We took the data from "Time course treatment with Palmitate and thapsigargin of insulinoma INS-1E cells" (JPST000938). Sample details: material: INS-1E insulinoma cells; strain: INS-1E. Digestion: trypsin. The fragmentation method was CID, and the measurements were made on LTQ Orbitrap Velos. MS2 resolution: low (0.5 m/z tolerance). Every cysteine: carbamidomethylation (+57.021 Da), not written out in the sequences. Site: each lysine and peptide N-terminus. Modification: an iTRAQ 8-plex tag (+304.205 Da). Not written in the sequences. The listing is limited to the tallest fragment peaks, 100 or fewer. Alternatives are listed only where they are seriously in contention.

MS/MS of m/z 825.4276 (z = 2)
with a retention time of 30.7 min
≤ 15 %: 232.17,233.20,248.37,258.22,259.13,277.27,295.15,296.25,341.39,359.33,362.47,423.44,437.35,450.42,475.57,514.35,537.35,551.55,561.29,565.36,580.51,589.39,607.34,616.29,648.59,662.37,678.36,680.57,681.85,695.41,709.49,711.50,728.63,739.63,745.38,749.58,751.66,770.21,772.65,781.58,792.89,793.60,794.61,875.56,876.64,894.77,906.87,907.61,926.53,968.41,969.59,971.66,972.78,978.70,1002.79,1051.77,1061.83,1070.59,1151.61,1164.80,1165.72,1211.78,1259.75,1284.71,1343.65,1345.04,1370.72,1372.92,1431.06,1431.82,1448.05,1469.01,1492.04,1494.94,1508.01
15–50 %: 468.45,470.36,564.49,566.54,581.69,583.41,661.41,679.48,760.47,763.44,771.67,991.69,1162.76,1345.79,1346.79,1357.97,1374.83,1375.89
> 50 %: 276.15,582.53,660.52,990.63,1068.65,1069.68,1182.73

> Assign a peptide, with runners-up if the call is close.
YNPPVDATPDTR, 99%

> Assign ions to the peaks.
y2-H2O = 258.22, y2 = 276.15, b1 = 468.45, y4-H2O = 470.36, b2-H2O = 564.49, b2 = 582.53, b2 M+1 = 583.41, y5 = 589.39, y6 = 660.52, y6 M+1 = 661.41, b3 = 679.48, b5 = 875.56, y9 = 971.66, b6 = 990.63, b6 M+1 = 991.69, y10-NH3 = 1051.77, b7 = 1061.83, y10 = 1068.65, y10 M+1 = 1069.68, b8 = 1162.76, y11 = 1182.73, b9 = 1259.75, b10 = 1374.83, b10 M+1 = 1375.89

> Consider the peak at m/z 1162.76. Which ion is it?
m/z 1162.76 corresponds to b8, i.e. the first 8 residues (YNPPVDAT), charge 1+.